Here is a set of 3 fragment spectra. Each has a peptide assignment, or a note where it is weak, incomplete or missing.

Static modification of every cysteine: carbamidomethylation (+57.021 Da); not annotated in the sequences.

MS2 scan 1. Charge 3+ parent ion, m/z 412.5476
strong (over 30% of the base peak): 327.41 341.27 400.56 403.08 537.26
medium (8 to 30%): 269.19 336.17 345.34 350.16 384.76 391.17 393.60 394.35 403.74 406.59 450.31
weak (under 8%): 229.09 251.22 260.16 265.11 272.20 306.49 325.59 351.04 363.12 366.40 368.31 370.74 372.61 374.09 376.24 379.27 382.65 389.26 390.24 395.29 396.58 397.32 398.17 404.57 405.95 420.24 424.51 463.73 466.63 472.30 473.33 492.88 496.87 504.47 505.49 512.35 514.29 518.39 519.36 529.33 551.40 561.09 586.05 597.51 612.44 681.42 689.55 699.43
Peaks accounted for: {"379.27": "y3 +TMK", "450.31": "y4 +A", "537.26": "y5 +S", "269.19": "y5^2", "529.33": "b5", "699.43": "b7 +GL", "350.16": "b7^2", "519.36": "y5-18", "345.34": "y7-18^2", "341.27": "b7-18^2", "384.76": "b8-18^2", "393.60": "b8^2 or y11^3", "406.59": "parent-18^3"}
Candidates:
#1 GKDIDGLSATMK [fairly high]
Modifications: none
Error: -1.4 ppm
From protein: Mitochondrial potassium channel (Ccdc51, Q3URS9)

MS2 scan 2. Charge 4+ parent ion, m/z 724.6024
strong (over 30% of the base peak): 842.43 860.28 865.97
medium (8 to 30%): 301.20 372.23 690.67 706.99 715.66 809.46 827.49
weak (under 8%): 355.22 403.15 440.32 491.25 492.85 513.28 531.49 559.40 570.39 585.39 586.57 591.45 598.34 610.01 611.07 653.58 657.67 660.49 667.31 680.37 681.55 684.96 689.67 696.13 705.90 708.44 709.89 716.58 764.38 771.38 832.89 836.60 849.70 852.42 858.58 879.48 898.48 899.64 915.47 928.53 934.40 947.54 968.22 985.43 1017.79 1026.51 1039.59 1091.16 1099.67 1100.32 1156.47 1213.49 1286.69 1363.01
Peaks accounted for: no assignments
Candidates: none found

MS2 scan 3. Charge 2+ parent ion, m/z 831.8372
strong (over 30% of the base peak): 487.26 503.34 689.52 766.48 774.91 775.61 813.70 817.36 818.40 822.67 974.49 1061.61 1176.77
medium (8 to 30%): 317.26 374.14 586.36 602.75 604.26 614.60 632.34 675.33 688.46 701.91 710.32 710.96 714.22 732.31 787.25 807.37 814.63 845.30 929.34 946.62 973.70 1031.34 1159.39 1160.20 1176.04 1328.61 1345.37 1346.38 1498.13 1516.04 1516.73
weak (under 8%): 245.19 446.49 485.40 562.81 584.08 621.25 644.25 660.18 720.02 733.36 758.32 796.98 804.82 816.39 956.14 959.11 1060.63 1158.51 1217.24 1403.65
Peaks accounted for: no assignments
Candidates: no peptide assigned

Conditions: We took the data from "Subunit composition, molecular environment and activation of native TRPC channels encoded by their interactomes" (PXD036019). Organisms in this study: Mus musculus and Rattus norvegicus. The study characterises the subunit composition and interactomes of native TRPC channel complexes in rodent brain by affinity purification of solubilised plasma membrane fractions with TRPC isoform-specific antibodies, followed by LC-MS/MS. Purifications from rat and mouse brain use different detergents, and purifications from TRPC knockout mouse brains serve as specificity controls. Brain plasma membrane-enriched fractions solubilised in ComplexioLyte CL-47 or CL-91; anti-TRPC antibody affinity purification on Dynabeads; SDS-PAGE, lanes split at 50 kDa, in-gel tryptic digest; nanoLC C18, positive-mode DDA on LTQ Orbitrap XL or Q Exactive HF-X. Sample details: material: brain plasma membrane-enriched fraction; genotype: wild type; extract: solubilised in ComplexioLyte CL-91. Peptides were produced with trypsin as the protease. The fragmentation method was CID. The fragment scans are low resolution (about ±0.5 m/z).